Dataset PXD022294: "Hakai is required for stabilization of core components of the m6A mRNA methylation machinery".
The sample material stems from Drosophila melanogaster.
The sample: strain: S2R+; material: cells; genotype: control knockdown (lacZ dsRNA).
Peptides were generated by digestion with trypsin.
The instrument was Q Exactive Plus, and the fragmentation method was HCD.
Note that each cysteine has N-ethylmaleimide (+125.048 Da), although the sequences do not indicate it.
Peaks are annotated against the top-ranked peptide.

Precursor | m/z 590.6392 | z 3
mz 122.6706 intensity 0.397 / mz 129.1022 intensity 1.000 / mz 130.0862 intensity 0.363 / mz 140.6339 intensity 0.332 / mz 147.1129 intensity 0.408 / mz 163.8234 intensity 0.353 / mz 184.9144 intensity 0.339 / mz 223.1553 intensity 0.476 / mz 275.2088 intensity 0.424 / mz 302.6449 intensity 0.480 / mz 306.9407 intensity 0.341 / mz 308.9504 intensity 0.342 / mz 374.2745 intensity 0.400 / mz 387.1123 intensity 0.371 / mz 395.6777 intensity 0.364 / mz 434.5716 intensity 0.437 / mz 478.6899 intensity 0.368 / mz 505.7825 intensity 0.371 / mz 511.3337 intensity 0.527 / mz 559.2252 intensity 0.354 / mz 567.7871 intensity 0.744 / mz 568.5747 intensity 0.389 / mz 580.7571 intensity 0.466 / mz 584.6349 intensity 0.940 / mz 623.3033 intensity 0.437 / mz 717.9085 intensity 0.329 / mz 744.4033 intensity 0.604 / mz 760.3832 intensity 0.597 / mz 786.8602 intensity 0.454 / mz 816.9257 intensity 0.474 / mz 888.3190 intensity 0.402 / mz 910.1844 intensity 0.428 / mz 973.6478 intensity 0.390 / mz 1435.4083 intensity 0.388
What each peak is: {"y1-H2O": 129.10, "y1-NH3": 130.09, "y1": 147.11, "a2": 223.16, "y2": 275.21, "b5++": 302.64, "y3": 374.27, "b7++": 395.68, "y4": 511.33, "b10++": 580.76, "precursor-H2O+++": 584.63, "y13++": 760.38, "y14++": 816.93}
Suggested sequence: HLSEHADQNQVHVKK (confidence 99%)
Precursor error: -0.6 ppm
Explained intensity: 45%
Bond coverage: 9 of 14
Protein: LDL receptor protein 1, isoform F (LRP1, A0A0B4KFD1)
Position in protein: 2416-2430
Taxon: Drosophila melanogaster
Precursor neutral mass: 1768.896 Da
Order not fixed by the main ion series: S3-H5, A6-D7, Q8-Q10